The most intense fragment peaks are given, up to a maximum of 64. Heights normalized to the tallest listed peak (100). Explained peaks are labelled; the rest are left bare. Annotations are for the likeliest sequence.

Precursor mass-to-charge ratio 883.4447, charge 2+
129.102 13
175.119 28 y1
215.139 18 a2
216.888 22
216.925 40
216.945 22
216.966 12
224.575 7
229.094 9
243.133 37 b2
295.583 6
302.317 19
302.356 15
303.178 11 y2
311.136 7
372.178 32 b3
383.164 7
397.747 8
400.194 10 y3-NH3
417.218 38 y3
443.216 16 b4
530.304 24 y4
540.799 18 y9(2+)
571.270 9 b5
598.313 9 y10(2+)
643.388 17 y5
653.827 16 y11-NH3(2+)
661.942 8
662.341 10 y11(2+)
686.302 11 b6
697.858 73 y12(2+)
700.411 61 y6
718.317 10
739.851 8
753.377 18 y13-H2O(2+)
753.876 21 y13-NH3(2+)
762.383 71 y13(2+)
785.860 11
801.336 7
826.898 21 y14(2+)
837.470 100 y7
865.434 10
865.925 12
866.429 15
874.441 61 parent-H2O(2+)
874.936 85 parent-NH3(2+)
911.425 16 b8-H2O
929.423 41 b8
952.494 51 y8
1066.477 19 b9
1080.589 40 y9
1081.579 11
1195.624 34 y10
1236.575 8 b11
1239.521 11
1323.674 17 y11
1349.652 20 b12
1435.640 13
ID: LEEAQDKDHGLINQR
Match probability: 99%
Molecular formula: C73H120N24O27 | Precursor mass error: -0.4 ppm | Matched intensity: 78% | Measured neutral mass: 1764.875 Da

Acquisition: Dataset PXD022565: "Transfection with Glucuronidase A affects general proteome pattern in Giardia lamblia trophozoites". Origin (species): Giardia duodenalis assemblage B. Conditions of this sample: strain: WBC6; material: trophozoites; genotype: wild type (untransfected); medium: modified TYI-S-33. Digestion enzyme: trypsin. Acquired on Q Exactive HF with HCD.